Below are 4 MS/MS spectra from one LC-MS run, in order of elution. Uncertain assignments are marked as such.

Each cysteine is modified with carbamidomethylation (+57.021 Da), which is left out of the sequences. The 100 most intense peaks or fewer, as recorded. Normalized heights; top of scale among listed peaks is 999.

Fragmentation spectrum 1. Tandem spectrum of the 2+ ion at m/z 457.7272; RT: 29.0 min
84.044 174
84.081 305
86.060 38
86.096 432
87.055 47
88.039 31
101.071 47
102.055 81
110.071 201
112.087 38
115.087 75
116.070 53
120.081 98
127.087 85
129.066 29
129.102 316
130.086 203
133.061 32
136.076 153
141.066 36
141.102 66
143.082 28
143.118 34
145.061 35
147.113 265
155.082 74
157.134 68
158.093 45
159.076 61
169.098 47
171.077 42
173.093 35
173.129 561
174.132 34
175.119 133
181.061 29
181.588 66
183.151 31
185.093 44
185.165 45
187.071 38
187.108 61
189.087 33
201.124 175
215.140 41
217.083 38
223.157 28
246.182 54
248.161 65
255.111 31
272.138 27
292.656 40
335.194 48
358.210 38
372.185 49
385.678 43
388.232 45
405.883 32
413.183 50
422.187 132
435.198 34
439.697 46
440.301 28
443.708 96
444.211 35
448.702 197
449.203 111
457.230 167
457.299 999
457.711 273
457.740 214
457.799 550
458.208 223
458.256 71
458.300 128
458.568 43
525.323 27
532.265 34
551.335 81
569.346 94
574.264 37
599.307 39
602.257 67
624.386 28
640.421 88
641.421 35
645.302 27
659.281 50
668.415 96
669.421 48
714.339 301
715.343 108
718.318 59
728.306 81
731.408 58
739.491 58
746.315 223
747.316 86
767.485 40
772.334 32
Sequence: SLDTYSTK (high, 98%)
Mods: none | Monoisotopic mass: 913.4393 Da | Intensity explained: 29% | Bonds covered: 5 of 7 | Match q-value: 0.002
Fragment annotation: 173.129 = a2 | 86.096 = immonium L/I | 129.102 = y1-H2O | 84.081 = immonium K-NH3 | 714.339 = y6 | 147.113 = y1 | 130.086 = y1-NH3 | 201.124 = b2 | 136.076 = immonium Y | 715.343 = y6 isotope | 248.161 = y2 | 335.194 = y3 | 599.307 = y5 | 174.132 = a2 isotope | 88.039 = immonium D

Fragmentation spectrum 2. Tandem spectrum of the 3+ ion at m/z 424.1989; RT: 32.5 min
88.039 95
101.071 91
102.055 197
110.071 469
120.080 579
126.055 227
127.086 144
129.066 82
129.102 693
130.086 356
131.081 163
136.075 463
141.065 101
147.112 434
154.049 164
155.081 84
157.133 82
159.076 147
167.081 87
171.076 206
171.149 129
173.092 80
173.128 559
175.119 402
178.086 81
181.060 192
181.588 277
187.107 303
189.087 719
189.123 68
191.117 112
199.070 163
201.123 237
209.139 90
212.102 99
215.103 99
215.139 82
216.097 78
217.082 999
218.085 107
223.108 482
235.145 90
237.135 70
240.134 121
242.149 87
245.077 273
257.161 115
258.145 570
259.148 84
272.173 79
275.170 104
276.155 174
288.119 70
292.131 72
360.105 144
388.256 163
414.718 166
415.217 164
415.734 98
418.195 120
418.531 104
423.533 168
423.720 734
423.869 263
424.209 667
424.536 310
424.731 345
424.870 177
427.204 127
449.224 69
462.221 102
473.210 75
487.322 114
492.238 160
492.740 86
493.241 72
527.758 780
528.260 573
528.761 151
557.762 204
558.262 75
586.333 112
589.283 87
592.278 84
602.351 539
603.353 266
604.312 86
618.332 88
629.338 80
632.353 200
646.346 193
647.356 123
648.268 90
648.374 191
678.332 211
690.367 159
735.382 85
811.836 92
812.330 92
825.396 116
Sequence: SEASAFGASHHVA (high, 99%)
Mods: none | Monoisotopic mass: 1269.5738 Da | Intensity explained: 28% | Bonds covered: 7 of 12 | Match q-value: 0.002
Fragment annotation: 217.082 = b2 | 527.758 = y11 2+ | 189.087 = a2 | 120.080 = immonium F | 528.260 = y11 2+ isotope | 110.071 = immonium H | 678.332 = y7 | 102.055 = immonium E | 199.070 = b2-H2O | 492.238 = y10 2+ | 528.761 = y11 2+ 2nd isotope | 418.195 = parent-H2O 3+ | 825.396 = y8 | 218.085 = b2 isotope | 418.531 = parent-H2O 3+ isotope | 492.740 = y10 2+ isotope | 592.278 = y12 2+ | 216.097 = int. GAS | 473.210 = b10 2+ | 493.241 = y10 2+ 2nd isotope | 288.119 = b3 | 189.123 = y2

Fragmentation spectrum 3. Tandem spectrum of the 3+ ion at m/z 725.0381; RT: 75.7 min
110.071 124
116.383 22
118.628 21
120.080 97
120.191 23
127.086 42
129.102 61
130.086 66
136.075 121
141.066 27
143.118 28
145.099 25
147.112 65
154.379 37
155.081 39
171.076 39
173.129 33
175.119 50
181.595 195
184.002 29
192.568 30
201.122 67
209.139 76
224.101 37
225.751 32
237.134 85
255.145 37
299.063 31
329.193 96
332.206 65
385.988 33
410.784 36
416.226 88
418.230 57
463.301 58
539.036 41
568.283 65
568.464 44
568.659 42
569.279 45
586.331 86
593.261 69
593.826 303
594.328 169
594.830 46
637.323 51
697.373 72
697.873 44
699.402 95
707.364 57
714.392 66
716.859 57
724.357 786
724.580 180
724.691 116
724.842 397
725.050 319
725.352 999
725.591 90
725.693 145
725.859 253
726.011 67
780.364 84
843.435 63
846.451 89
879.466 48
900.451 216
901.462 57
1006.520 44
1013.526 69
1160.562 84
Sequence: GAQGPAGP[Oxidation]AGPP[Oxidation]GLIGEQGISGPR (very low, 20%); else GAQGP[Oxidation]AGPAGPP[Oxidation]GLIGEQGISGPR (very low, 15%)
The peaks do not settle the modification site.
Fragment annotation, assuming the first: 900.451 = y9 | 329.193 = y3 | 846.451 = y18 2+ | 416.226 = y4 | 586.331 = y6 | 1160.562 = b14 | 780.364 = b10 | 697.373 = y14 2+ | 1013.526 = y10 | 714.392 = y7 | 843.435 = y8 | 901.462 = y9 isotope | 175.119 = y1 | 697.873 = y14 2+ isotope | 255.145 = y2-NH3

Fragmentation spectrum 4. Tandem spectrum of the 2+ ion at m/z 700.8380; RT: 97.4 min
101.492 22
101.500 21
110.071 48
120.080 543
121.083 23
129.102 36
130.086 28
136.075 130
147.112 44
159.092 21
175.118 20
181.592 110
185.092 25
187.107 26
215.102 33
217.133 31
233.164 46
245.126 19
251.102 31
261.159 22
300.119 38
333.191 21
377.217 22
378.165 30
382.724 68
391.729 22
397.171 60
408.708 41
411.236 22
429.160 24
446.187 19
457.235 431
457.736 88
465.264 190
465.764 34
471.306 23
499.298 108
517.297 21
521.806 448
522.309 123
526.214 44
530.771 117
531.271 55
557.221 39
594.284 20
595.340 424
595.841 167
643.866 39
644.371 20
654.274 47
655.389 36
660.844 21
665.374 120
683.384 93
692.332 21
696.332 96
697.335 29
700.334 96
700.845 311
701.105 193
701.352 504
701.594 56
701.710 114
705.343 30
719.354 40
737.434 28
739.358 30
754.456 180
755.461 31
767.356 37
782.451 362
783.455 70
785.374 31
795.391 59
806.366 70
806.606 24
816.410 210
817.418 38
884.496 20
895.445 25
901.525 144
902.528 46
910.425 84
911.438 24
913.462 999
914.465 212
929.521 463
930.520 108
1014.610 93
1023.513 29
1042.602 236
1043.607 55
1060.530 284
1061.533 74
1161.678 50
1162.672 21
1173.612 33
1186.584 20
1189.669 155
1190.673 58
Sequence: VDYLDVGFDTTR (medium, 75%)
Fragment annotation: 120.080 = immonium F | 136.075 = immonium Y | 696.332 = y6 | 910.425 = y8 | 795.391 = y7 | 215.102 = b2 | 378.165 = b3 | 705.343 = b6 | 697.335 = y6 isotope | 1023.513 = y9 | 187.107 = a2 | 121.083 = immonium F isotope | 377.217 = y3 | 692.332 = parent-NH3 2+ | 1186.584 = y10 | 175.118 = y1

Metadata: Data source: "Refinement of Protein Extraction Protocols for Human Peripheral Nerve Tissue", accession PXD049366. Species: Homo sapiens. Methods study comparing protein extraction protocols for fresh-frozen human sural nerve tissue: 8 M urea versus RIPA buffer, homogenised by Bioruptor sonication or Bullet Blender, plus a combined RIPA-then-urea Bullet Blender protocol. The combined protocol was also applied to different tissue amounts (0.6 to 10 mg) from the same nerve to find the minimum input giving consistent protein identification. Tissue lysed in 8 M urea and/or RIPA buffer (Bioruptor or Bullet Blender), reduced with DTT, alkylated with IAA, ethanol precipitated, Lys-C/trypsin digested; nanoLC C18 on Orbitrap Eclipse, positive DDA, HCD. The sample: material: sural nerve tissue, fresh frozen; extract: RIPA buffer then 8 M urea, Bullet Blender; dose: 4700 µg tissue. Digestion enzyme: trypsin. The measurements used Orbitrap Eclipse as the mass spectrometer and HCD for fragmentation.